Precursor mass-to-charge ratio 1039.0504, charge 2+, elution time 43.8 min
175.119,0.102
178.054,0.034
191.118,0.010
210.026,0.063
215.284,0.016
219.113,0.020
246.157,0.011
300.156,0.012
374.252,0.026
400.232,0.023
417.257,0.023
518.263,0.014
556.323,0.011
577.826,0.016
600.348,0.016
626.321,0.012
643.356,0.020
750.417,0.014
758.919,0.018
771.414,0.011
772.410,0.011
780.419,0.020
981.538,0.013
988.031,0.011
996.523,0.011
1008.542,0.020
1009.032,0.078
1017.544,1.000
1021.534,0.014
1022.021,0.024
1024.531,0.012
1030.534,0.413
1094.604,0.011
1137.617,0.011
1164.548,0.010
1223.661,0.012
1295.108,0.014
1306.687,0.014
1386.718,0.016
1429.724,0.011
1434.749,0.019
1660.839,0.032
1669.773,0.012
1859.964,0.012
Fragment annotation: [(1030.534, "p-NH3(2+)"), (175.119, "y1"), (1660.839, "b14"), (417.257, "y3"), (400.232, "y3-NH3"), (219.113, "b2"), (780.419, "y12(2+)"), (643.356, "y5"), (1434.749, "b12"), (577.826, "y9(2+)"), (1306.687, "b11"), (518.263, "b5"), (300.156, "int(LGE)"), (1024.531, "y8-NH3"), (771.414, "y6"), (1429.724, "y11-NH3"), (1137.617, "y9-NH3"), (246.157, "y2"), (191.118, "a2")]
Rank 1: FALGELYELNRQPEK[+43.0058]AR (high, 90%)
PTMs: carbamylation on K15 | Formula: C92H145N27O28 | Theoretical neutral mass: 2076.0752 Da | Precursor mass error: +5.3 ppm | Taxon: Candidatus Nitrospira | Precursor neutral mass: 2076.086 Da

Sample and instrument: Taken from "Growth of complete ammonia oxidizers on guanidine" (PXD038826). This sample is of Candidatus Nitrospira inopinata origin. Proteomics of the comammox bacterium Nitrospira inopinata grown on guanidine or ammonium as sole substrate. The design compares protein expression between the two substrate treatments, with replicate cultures. Cleaved with trypsin. Precursors were fragmented using HCD; instrument: Q Exactive HF.